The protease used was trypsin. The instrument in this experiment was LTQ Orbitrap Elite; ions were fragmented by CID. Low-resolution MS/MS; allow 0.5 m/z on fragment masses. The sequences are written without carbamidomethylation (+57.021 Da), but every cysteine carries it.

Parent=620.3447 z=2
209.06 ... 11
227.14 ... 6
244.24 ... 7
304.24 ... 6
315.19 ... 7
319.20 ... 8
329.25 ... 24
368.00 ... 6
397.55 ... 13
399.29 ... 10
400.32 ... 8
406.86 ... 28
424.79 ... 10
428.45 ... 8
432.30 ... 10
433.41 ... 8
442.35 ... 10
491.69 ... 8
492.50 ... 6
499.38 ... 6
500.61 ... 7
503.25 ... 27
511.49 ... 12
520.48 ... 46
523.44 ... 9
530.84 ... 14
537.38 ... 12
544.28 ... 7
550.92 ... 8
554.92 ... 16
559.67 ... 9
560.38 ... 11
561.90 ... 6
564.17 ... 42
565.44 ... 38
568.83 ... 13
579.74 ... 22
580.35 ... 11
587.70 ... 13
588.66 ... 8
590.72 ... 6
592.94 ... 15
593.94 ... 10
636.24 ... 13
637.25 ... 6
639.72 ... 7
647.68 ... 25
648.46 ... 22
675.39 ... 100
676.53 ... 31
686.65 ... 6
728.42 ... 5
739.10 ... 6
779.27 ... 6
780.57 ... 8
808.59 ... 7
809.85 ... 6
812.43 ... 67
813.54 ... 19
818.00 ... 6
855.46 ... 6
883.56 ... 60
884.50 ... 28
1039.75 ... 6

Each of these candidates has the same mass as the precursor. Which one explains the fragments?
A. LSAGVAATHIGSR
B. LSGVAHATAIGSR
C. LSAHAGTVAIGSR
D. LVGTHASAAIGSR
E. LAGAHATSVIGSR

B

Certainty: secure, 99%
Peak assignments:
| m/z | ion |
|---|---|
| 319.20 | y3 |
| 432.30 | y4 |
| 503.25 | y5 |
| 675.39 | y7 |
| 812.43 | y8 |
| 406.86 | y8²⁺ |
| 883.56 | y9 |
| 442.35 | y9²⁺ |
| 491.69 | y10²⁺ |
| 1039.75 | y11 |
| 520.48 | y11²⁺ |
| 564.17 | y12²⁺ |
| 428.45 | b5 |
| 565.44 | b6 |
| 636.24 | b7 |
| 808.59 | b9 |
| 244.24 | y2-H2O |
| 329.25 | a4 |
| 637.25 | b7 M+1 |
| 676.53 | y7 M+1 |
| 813.54 | y8 M+1 |
| 884.50 | y9 M+1 |